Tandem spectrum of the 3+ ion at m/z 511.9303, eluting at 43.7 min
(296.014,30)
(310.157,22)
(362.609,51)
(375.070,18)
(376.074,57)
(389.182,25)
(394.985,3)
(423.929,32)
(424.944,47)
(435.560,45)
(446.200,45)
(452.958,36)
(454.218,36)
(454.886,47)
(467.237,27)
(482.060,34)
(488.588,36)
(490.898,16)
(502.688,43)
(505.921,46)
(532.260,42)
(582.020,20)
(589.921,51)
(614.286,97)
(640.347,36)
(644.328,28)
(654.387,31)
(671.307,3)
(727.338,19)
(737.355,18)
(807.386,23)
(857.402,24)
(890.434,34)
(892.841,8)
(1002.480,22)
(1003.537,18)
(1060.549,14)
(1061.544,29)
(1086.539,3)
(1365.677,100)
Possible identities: {"APSAFGLYLQDHSK": "90%"}
Chemical formula: C70H104N18O21 | Intensity explained: 26% | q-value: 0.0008 | Source protein: HMG box domain-containing protein (CHLRE_17g702650v5, A0A2K3CP12) | Neutral mass: 1532.769 Da | Order not fixed by the main ion series: A1-P2, S3-F5, Y8-L9, Q10-K14
Labelled peaks:
mz,ion
505.92,p-H2O+++
614.29,y5
644.33,b7
890.43,y7
1003.54,y8
1060.55,y9
1365.68,y12

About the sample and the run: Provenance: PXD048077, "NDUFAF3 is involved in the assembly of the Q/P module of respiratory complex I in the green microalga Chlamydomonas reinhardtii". Species sampled: Chlamydomonas reinhardtii. The study asks how mitochondrial complex I, including the ferredoxin bridge and carbonic anhydrase domain, is assembled in Chlamydomonas reinhardtii, focusing on the assembly factor NDUFAF3. Mitochondria from a strain with C-terminally 3xFLAG-tagged NDUFAF3 were used for anti-FLAG immunoprecipitations, compared with wild-type mitochondria. Protein G immunoprecipitations with or without TYKY antibodies were also run, and interacting proteins were identified by mass spectrometry. Sample conditions: material: purified mitochondria; extract: immunoprecipitation eluate. The protein sample was treated with trypsin for digestion. The experiment used Q Exactive as its mass spectrometer.